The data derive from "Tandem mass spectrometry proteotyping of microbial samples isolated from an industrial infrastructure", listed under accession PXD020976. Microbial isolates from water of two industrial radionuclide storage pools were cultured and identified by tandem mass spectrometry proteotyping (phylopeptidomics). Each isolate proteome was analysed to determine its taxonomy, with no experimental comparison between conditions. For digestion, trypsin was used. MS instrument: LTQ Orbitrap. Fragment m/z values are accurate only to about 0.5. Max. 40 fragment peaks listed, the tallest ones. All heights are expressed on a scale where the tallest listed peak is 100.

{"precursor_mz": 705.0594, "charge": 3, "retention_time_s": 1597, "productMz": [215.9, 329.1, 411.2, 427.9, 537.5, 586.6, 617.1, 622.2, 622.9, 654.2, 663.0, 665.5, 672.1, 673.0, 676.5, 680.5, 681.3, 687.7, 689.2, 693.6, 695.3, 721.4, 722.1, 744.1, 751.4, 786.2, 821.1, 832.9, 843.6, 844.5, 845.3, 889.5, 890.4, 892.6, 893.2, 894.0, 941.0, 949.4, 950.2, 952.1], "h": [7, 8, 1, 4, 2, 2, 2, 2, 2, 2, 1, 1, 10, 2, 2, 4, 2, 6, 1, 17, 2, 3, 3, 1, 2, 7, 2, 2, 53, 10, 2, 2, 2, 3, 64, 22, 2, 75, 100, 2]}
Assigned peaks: 586.6 y10++ | 622.2 y11++ | 721.4 y13++ | 786.2 y14++ | 843.6 y15++ | 893.2 y16++ | 949.4 y17++ | 215.9 b2 | 329.1 b3 | 427.9 b4 | 672.1 b6 | 654.2 b6-H2O | 673.0 b6 13C
Suggested sequence: SQLVDEVVAVVNTDVITRR, good, 90%
Modifications: none; Formula: C90H157N27O31; Theoretical neutral mass: 2112.1539 Da; Mass error: +1.2 ppm; Explained intensity: 55%; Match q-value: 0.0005